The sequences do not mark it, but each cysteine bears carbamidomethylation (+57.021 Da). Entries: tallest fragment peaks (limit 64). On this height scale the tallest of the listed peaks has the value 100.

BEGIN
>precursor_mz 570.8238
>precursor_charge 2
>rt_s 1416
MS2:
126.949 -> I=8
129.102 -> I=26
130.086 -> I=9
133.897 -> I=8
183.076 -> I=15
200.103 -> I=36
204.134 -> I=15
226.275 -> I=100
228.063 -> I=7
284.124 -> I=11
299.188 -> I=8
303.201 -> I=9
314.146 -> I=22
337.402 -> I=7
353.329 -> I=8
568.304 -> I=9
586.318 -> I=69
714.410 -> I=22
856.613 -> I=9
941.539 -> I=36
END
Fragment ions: 204.134 is y2 | 303.201 is y3 | 586.318 is y6 | 714.410 is y7 | 941.539 is y9 | 200.103 is b2 | 314.146 is b3 | 129.102 is y1-H2O | 130.086 is y1-NH3 | 568.304 is y6-H2O | 183.076 is b2-NH3 | 284.124 is internal PGE
Candidate sequences:
- AQNLKPGEVGK (0.99)
Elemental formula: C49H85N15O16; Error: +2.8 ppm; Share of listed intensity explained: 64%; Neutral mass: 1139.633 Da; Residues whose order the peaks leave open: A1-Q2, P6-E8, G10-K11

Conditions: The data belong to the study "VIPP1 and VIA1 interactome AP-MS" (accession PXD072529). Species in the dataset: Synechocystis sp. PCC 6803 and Chlamydomonas reinhardtii. Sample conditions: extract: co-immunoprecipitation eluate, in-gel trypsin digest. Digestion was done with trypsin. Precursors were fragmented using HCD.